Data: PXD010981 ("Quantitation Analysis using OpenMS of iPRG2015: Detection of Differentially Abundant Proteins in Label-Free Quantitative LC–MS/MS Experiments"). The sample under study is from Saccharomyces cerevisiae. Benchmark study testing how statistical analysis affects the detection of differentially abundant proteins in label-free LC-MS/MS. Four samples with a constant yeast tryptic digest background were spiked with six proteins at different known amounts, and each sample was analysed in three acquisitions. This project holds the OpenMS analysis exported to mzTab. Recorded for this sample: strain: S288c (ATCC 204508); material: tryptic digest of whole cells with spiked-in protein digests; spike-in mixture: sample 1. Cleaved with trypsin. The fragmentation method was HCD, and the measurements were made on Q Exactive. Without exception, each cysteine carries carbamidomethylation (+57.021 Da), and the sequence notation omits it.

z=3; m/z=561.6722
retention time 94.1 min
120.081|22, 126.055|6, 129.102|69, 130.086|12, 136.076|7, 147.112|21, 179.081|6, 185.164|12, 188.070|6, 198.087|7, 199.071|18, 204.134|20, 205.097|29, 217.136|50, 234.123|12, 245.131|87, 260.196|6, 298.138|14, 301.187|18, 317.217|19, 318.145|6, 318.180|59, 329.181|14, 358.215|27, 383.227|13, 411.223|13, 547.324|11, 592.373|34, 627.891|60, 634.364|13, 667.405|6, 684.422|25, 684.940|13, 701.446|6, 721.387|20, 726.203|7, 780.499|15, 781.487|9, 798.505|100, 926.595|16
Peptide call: ESVIASGLKPLLNTLK
Match probability: 99%
Mods: none; Calculated mass: 1681.9978 Da; Precursor error: -1.8 ppm; Intensity explained: 45%; Bond coverage: 7 of 15; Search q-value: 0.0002; Observed mass: 1681.995 Da
Fragment assignments: 129.102 -> y1-H2O | 130.086 -> y1-NH3 | 147.112 -> y1 | 199.071 -> b2-H2O | 260.196 -> y2 | 298.138 -> b3-H2O | 329.181 -> LNT internal | 411.223 -> b4-H2O | 592.373 -> y11 2+ | 627.891 -> y12 2+ | 701.446 -> y6 | 780.499 -> y7-H2O | 781.487 -> y7-NH3 | 798.505 -> y7 | 926.595 -> y8